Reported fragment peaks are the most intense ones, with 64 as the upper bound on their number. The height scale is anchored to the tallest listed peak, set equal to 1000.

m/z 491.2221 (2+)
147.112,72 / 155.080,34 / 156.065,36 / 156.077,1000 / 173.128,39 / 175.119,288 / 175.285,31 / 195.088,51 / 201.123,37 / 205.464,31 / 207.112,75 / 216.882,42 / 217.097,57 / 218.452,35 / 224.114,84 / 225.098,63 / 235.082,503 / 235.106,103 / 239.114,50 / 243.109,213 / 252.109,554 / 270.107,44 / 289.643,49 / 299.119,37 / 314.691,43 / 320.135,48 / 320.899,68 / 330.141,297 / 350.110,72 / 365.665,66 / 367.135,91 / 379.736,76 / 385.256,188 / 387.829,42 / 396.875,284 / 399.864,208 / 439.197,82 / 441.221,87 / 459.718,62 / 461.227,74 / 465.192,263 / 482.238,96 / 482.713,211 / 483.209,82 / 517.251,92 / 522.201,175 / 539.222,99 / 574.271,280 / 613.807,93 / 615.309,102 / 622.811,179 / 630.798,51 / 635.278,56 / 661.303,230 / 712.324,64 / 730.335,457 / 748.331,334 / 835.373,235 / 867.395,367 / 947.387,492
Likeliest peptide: NHDTAISSH
Confidence in the match: very high, 99%
PTMs: none; Molecular formula: C39H60N14O16; Matched intensity: 46%; Bonds covered: 7 of 8; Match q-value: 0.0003; Source protein: Outer kinetochore KNL1 complex subunit KNL1 (KNL1, Q8NG31); Protein positions: 738-746; Species: Homo sapiens; Neutral mass: 980.430 Da; Termini: one end was not made by the enzyme; Stretches of unproven order: T4-A5
Annotated peaks: 156.08 [y(1)], 243.11 [y(2)], 330.14 [y(3)], 615.31 [y(6)], 730.34 [y(7)], 867.40 [y(8)], 252.11 [b(2)], 367.14 [b(3)], 539.22 [b(5)], 225.10 [y(2)-H2O], 712.32 [y(7)-H2O], 235.08 [b(2)-NH3], 350.11 [b(3)-NH3], 635.28 [b(6)-NH3], 224.11 [a(2)], 482.71 [p-NH3++], 173.13 [internal-IS-CO], 201.12 [internal-IS]

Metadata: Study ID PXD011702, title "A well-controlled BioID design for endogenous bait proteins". The specimen is from Homo sapiens. Sample conditions: strain: HCT116; material: cells; treatment: doxorubicin and biotin; dose: doxorubicin 1 µM; biotin 50 µM; time: 24 h; medium: McCoy's 5A with dialyzed FBS; extract: streptavidin enrichment of biotinylated proteins. Proteolysis was carried out with trypsin. The experiment used Q Exactive as its mass spectrometer. Processing: isotope clusters collapsed and converted to charge 1; other peaks left as measured.